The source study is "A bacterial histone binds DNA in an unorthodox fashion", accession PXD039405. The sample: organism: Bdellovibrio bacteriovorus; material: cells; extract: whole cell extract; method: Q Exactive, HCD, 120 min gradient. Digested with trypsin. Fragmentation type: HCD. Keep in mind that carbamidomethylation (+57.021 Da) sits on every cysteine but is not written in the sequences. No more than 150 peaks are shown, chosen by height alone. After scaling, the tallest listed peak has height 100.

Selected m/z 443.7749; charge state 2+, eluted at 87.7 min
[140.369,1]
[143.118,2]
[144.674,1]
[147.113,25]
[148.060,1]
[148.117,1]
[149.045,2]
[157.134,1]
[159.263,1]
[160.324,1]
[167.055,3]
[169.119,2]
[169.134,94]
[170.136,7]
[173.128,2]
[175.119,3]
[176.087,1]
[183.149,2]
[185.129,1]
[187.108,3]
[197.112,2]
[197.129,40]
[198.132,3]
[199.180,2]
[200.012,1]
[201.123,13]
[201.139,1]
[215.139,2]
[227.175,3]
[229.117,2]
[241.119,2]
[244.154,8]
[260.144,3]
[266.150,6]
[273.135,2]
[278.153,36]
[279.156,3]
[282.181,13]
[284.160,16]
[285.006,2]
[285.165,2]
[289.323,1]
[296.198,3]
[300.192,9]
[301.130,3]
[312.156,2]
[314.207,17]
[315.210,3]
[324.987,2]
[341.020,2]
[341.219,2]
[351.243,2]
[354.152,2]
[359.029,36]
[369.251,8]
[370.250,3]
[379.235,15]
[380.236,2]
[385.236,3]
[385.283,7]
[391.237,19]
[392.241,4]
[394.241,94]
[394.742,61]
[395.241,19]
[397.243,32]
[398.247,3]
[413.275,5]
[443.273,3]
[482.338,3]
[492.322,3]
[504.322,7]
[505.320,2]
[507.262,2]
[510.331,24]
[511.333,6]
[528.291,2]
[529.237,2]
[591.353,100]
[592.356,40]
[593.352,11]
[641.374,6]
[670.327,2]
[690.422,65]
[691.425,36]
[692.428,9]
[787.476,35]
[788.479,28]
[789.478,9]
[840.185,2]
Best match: VPVSLIMK
Posterior probability: 0.99
Mods: none; Explained intensity: 85%; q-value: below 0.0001
Interpreted peaks: 147.113 -> y1; 148.117 -> y1 isotope; 169.134 -> a2; 170.136 -> a2 isotope; 173.128 -> int SL-CO; 187.108 -> int VS; 197.129 -> b2; 198.132 -> b2 isotope; 199.180 -> int LI-CO; 201.123 -> int SL; 227.175 -> int LI; 244.154 -> y4-NH3²⁺; 260.144 -> y2-H2O; 266.150 -> int PVS-H2O; 278.153 -> y2; 279.156 -> y2 isotope; 282.181 -> int VSL-H2O; 284.160 -> int PVS; 285.165 -> int PVS isotope; 296.198 -> b3; 300.192 -> int VSL; 314.207 -> int SLI; 315.210 -> int SLI isotope; 385.236 -> y7-H2O²⁺; 391.237 -> y3; 392.241 -> y3 isotope; 394.241 -> y7²⁺; 394.742 -> y7²⁺ isotope; 395.241 -> y7²⁺ 2nd isotope; 397.243 -> int PVSL; 398.247 -> int PVSL isotope; 413.275 -> int VSLI; 504.322 -> y4; 510.331 -> int PVSLI; 511.333 -> int PVSLI isotope; 591.353 -> y5; 592.356 -> y5 isotope; 690.422 -> y6; 691.425 -> y6 isotope; 692.428 -> y6 2nd isotope; 787.476 -> y7; 788.479 -> y7 isotope; 789.478 -> y7 2nd isotope